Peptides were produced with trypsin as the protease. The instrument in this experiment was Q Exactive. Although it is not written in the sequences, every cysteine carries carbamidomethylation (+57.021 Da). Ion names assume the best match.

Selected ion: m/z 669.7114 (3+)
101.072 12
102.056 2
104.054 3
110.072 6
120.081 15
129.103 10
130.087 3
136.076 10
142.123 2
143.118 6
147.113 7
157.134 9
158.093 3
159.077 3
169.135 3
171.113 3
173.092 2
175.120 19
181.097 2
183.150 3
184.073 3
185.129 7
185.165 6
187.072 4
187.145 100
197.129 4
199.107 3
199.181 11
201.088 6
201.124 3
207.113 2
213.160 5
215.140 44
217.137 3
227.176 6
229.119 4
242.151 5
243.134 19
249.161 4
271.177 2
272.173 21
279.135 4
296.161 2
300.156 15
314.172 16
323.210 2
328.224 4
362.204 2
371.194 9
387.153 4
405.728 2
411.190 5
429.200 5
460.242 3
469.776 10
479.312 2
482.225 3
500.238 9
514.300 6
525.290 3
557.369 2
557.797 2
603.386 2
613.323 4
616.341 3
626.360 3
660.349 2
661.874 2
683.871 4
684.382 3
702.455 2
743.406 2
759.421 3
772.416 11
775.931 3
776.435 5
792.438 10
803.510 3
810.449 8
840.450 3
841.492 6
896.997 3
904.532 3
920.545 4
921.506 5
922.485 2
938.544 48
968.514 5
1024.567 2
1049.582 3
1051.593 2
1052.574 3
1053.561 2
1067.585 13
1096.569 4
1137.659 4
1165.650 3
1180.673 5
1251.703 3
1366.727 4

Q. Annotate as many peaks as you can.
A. 102.06: E immonium, 129.10: y1-H2O, 130.09: y1-NH3, 147.11: y1, 157.13: internal AI-CO, 159.08: internal DA-CO, 171.11: internal PT-CO, 173.09: y3-H2O 2+, 181.10: internal PT-H2O, 185.13: internal AI, 187.07: internal DA, 187.15: a2, 197.13: b2-H2O, 199.11: internal PT, 199.18: internal LL-CO, 201.09: internal EA, 201.12: internal ID-CO, 215.14: b2, 227.18: internal LL, 229.12: internal ID, 243.13: internal LE, 296.16: internal LEA-H2O, 300.16: internal AID, 314.17: internal LEA, 323.21: internal PPK, 328.22: b3, 371.19: internal AIDA, 429.20: internal EAID, 460.24: y4, 469.78: y8 2+, 479.31: internal PPKR, 525.29: y9-H2O 2+, 616.34: y5, 626.36: y11 2+, 683.87: y12 2+, 775.93: y14 2+, 776.44: y14 2+ 13C, 840.45: y15 2+, 841.49: y7, 897.00: y16 2+, 938.54: y8, 1049.58: y9-H2O, 1067.59: y9, 1180.67: y10, 1251.70: y11, 1366.73: y12

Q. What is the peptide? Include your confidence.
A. TLLEAIDAIEPPKRPTDK, probability 99%